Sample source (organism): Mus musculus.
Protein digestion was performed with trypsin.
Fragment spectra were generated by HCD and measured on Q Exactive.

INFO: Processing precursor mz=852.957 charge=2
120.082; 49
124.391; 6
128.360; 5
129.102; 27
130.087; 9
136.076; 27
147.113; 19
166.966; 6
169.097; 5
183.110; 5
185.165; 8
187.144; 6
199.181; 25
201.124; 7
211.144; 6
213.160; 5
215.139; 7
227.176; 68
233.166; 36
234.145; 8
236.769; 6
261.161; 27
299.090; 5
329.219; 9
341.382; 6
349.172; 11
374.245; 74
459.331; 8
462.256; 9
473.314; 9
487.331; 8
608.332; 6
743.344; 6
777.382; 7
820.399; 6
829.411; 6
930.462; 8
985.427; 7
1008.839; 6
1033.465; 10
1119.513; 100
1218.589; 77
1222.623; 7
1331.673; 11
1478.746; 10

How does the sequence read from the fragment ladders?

The neutral mass calculated from the precursor m/z 852.957 and charge 2+ is 1703.899 Da.

Stepping through the y ions from the C-terminus, beginning from water plus a proton (19.018):
y1 147.113: +128.095 = K
y2 234.145: +87.032 = S
y3 349.172: +115.027 = D
y4 462.256: +113.084 = L/I
y(n) 1119.513: +657.257 = residues not identified by this step
y(n) 1218.589: +99.076 = V
y(n) 1331.673: +113.084 = L/I
y(n) 1478.746: +147.073 = F
Subtracting the last y ion from MH+: 226.16 = tentatively L/I + L/I

Stepping through the b ions from the N-terminus, beginning from a proton (1.007):
b2 227.176: +226.169 = tentatively L/I + L/I
b3 374.245: +147.069 = F
b4 487.331: +113.086 = L/I

These steps get as far as {226.169}FLV{657.257}LDSK, leaving the gaps open. Any L could be I.

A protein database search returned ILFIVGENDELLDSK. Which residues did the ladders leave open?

226.169 Da is IL, whose residues add up to 226.168.
657.257 Da is GENDEL, whose residues add up to 657.261.
Total: 1703.898 Da calculated, 1703.899 Da from the precursor.

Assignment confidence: 99%
Ion assignments: Imm-F = 120.082; y1-H2O = 129.102; y1-NH3 = 130.087; y1 = 147.113; internal IV-CO = 185.165; a2 = 199.181; internal IV = 213.160; b2 = 227.176; internal LF-CO = 233.166; y2 = 234.145; internal LF = 261.161; y3 = 349.172; b3 = 374.245; a4 = 459.331; y4 = 462.256; internal LFIV = 473.314; b4 = 487.331; y10 = 1119.513; y11 = 1218.589; y12 = 1331.673; y13 = 1478.746